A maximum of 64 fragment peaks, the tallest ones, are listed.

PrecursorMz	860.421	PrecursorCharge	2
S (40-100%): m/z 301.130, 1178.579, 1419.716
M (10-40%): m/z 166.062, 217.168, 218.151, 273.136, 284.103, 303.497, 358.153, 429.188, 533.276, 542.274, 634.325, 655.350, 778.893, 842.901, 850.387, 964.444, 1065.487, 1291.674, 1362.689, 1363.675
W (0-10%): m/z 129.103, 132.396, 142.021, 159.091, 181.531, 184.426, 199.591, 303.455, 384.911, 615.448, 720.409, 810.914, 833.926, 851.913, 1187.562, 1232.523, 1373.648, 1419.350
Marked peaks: y2+ = 218.15; y4+ = 533.28; y5+ = 634.33; y7+ = 850.39; y8+ = 964.44; y9+ = 1065.49; y10+ = 1178.58; y11+ = 1291.67; y12+ = 1362.69; y13+ = 1419.72; y14++ = 778.89; b2+ = 301.13; b3+ = 358.15; b4+ = 429.19; b5+ = 542.27; b6+ = 655.35; b11+ = 1187.56; b12+ = 1373.65; y1-H2O+ = 129.10; a2+ = 273.14; precursor-NH3++ = 851.91; imm. W = 159.09
Proposed sequence: YHGAILTNSETWEAK - 99%
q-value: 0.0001; Protein: Granny smith, isoform F (grsm, A0A0C4FEI8); Protein's organism: Drosophila melanogaster; Measured neutral mass: 1718.827 Da; Residues whose order the peaks leave open: S9-E10, A14-K15

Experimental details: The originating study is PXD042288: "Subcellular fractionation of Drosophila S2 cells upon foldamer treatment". The sample was taken from Drosophila melanogaster. The study examines how synthetic foldamers that mimic double-stranded DNA affect the chromatin-bound proteome, with a focus on interference with the origin recognition complex. Drosophila cells were grown with 10 µM foldamer or without foldamer for 48 h, then separated into subcellular fractions for proteomic comparison. Sample conditions: material: cultured cells; medium: Schneider's Drosophila medium; time: 48 h. Enzyme: trypsin. MS2 spectra: HCD, acquired on Q Exactive HF.